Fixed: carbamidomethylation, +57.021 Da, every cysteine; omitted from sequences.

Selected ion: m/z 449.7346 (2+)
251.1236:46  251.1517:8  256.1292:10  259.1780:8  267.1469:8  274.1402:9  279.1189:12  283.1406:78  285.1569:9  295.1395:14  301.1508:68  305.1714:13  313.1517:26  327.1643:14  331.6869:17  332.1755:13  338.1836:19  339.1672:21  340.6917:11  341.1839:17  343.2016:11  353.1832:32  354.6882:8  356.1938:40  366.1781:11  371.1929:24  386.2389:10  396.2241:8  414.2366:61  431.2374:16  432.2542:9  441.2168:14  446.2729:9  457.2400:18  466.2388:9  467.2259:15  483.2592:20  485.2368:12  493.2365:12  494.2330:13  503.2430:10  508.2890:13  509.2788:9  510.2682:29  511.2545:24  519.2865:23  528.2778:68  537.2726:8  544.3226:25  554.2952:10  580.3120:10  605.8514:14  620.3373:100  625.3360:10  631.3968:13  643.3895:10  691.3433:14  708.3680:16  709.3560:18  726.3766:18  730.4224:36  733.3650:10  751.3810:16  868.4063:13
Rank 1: ATQLNPTPG (prob. 99%)
Mods: none
Elemental formula: C38H63N11O14
Calculated mass: 897.4556 Da
Mass error: -1.1 ppm
Explained intensity: 48%
Cleavages seen: 5 of 8
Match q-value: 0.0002
Protein match: Tetratricopeptide repeat protein (MXAN_3218, Q1D7F6)
Protein's organism: Myxococcus xanthus
Neutral mass: 897.455 Da
Termini: one end was not made by the enzyme
Residues whose order the peaks leave open: A1-Q3, P8-G9
Assignments: y3-H2O = 256.1292, y3 = 274.1402, b3-H2O = 283.1406, int(NPT-H2O) = 295.1395, b3 = 301.1508, int(NPT) = 313.1517, y4-H2O = 353.1832, int(QLN) = 356.1938, y4 = 371.1929, a4 = 386.2389, b4-H2O = 396.2241, b4 = 414.2366, int(TQLN) = 457.2400, y5-H2O = 467.2259, y5 = 485.2368, b5-H2O = 510.2682, b5-NH3 = 511.2545, b5 = 528.2778, y6-H2O = 580.3120, b6 = 625.3360, b7-H2O = 708.3680, b7-NH3 = 709.3560, b7 = 726.3766

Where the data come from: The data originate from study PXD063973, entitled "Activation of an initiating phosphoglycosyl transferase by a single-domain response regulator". Organism: Myxococcus xanthus DK 1622. Recorded for this sample: strain: DK1622 background; material: cells. Protease: trypsin. Fragmentation: HCD; instrument: Orbitrap Exploris 480.